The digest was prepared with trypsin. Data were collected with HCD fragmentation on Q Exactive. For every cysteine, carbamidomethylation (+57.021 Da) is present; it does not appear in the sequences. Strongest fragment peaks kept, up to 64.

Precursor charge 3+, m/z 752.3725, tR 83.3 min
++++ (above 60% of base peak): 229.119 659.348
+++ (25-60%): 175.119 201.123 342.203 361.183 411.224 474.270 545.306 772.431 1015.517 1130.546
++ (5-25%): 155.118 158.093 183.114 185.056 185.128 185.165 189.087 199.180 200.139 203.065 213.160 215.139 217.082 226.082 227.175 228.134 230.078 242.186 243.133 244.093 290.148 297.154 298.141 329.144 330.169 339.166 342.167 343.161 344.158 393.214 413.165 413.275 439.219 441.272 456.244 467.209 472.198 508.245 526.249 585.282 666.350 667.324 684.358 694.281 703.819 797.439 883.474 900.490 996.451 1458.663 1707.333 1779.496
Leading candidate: VELVENLDNVDDQLNALADR (fairly confident)
Chemical formula: C94H155N27O37 | Residues whose order the peaks leave open: V1-E2, E5-N6, D8-V10
Ion assignments: y1-NH3 158.09 | y1 175.12 | internal AL 185.13 | internal LV-CO 185.17 | internal NL-CO 200.14 | a2 201.12 | internal LV 213.16 | internal EL-CO 215.14 | internal EN-H2O 226.08 | internal NL 228.13 | b2 229.12 | internal DN 230.08 | internal EL 243.13 | internal EN 244.09 | y2 290.15 | internal DNV 329.14 | b3 342.20 | internal VEN 343.16 | y3-NH3 344.16 | y3 361.18 | a4 413.28 | b4 441.27 | internal LVEN 456.24 | y4 474.27 | y5 545.31 | y6 659.35 | b6-H2O 666.35 | b6 684.36 | y7 772.43 | b7 797.44 | y8 900.49 | y9 1015.52 | y10 1130.55